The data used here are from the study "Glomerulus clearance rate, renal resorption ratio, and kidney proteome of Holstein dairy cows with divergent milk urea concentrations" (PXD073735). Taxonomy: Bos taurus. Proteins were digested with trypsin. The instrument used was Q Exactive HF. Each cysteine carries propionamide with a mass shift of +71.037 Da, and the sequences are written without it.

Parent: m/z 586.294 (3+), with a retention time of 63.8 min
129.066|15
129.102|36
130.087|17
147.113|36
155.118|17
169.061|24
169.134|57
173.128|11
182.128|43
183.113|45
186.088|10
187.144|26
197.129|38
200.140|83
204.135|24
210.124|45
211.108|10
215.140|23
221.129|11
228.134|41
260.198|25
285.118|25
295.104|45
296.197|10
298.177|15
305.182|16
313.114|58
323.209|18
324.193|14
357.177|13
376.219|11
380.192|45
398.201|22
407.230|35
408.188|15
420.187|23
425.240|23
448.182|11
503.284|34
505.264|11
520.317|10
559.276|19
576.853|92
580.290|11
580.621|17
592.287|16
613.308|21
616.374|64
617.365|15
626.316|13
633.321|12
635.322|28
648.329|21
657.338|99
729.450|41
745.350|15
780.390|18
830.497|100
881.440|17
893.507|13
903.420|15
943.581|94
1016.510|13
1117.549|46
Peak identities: nothing assigned
Suggested sequence: no peptide assigned